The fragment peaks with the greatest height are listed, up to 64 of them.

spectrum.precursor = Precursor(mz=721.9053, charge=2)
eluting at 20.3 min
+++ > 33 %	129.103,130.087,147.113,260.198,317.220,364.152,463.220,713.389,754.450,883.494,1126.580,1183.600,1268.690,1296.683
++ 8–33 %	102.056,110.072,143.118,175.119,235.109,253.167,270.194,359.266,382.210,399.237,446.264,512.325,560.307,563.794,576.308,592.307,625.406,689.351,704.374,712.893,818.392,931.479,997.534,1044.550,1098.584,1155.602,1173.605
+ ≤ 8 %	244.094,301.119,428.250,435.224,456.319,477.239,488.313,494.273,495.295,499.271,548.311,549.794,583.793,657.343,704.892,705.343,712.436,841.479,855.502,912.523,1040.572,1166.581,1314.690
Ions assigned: imm(E) at 102.06, y1-H2O+ at 129.10, y1-NH3+ at 130.09, y1+ at 147.11, internal-EN at 244.09, b2-NH3+ at 253.17, y2+ at 260.20, b2+ at 270.19, y3+ at 317.22, b3-NH3+ at 382.21, b3+ at 399.24, y4-H2O+ at 428.25, y4+ at 446.26, b4-NH3+ at 495.30, b8++ at 499.27, b4+ at 512.33, y5+ at 560.31, b9++ at 563.79, b10-NH3++ at 583.79, b10++ at 592.31, b5+ at 625.41, y6+ at 689.35, prec-H2O++ at 712.89, prec-NH3++ at 713.39, b6+ at 754.45, y7+ at 818.39, a7+ at 855.50, b7+ at 883.49, y8+ at 931.48, b8+ at 997.53, a9+ at 1098.58, b9+ at 1126.58, y10-H2O+ at 1155.60, b10-NH3+ at 1166.58, y10+ at 1173.61, b10+ at 1183.60, a11+ at 1268.69, b11+ at 1296.68
Ranked matches:
#1 LRELLEENEGIK - 90%
Modifications: none | Share of listed intensity explained: 78% | Bond coverage: 10 of 11 | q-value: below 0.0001 | Protein: Aspartate aminotransferase (aspC, Q6M080) | Location: 123-134 | Species: Methanococcus maripaludis | Observed mass: 1441.796 Da | Order not shown by the fragments: L1-R2
Probably co-isolated: MTGIQAEGAQPIVK (2+, m/z 721.89): y3+ at 359.27, y4+ at 456.32, y7+ at 712.44, y8+ at 841.48, y9+ at 912.52, y10+ at 1040.57

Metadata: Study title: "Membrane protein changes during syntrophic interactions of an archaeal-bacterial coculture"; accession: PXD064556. Organisms in this study: Nitratidesulfovibrio vulgaris str. Hildenborough and Methanococcus maripaludis S2. Recorded for this sample: material: whole cells; medium: CCMA medium, anaerobic, 37 °C; time: stationary phase. Proteolysis: trypsin. Precursors were fragmented using HCD; instrument: Orbitrap Exploris 480.